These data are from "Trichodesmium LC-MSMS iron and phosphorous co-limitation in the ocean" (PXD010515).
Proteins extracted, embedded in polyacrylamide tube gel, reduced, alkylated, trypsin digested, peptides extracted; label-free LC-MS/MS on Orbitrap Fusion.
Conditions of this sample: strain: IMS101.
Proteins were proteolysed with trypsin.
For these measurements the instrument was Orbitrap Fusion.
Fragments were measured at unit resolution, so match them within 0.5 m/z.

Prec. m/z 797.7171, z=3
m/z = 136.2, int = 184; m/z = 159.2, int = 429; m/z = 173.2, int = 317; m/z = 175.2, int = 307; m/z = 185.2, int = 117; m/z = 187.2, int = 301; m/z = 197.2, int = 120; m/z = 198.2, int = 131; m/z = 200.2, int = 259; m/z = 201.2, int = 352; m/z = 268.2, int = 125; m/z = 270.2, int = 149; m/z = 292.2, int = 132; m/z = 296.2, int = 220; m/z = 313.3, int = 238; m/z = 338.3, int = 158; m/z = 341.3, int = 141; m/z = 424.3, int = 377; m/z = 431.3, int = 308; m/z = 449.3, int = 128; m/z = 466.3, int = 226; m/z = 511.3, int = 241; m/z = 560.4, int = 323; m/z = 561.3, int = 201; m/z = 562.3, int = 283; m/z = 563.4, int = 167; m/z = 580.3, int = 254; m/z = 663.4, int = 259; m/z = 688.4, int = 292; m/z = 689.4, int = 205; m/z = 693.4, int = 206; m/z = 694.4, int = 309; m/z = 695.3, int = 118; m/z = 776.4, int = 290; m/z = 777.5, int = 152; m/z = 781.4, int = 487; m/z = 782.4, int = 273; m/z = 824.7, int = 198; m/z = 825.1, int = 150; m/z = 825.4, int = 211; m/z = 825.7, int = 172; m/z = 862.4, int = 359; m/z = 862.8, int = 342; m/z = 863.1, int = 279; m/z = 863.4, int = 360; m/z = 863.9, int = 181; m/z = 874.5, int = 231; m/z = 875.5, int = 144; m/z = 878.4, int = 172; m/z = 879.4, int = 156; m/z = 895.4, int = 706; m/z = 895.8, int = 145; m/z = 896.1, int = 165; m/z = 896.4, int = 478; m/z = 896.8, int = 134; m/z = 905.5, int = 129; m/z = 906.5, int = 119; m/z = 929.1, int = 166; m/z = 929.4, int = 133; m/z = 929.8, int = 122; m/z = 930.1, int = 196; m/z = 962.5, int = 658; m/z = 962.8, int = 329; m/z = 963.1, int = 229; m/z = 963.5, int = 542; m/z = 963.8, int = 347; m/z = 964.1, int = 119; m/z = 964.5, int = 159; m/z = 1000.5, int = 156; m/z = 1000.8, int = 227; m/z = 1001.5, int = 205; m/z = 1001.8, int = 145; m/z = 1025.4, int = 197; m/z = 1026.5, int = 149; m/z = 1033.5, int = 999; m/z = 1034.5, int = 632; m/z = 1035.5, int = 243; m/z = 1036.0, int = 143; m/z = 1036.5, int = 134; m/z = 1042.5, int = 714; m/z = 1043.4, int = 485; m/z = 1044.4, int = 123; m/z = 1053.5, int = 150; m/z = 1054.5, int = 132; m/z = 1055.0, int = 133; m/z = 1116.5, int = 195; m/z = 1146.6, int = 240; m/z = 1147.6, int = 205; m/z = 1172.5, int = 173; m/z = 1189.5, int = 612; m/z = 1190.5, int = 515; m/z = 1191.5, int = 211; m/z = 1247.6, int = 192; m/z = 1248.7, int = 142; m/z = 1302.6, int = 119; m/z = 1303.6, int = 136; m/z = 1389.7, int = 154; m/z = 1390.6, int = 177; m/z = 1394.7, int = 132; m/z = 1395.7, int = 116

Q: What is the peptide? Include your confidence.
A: (-17.03)-QIAQSSLYQSLFFNSNNQYR
Match probability: 99%
Not ruled out: -

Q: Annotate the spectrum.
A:
175.2	y1
338.3	y2
466.3	y3
580.3	y4
694.4	y5
781.4	y6
895.4	y7
1042.5	y8
1189.5	y9
1302.6	y10
1389.7	y11
296.2	b3
424.3	b4
511.3	b5
874.5	b8
963.8	b17 2+
449.3	y3-NH3
562.3	y4-H2O
878.4	y7-NH3
693.4	b7-H2O
197.2	a2
268.2	a3
136.2	imm Y
782.4	y6 isotope
875.5	b8 isotope
1043.4	y8 isotope
1190.5	y9 isotope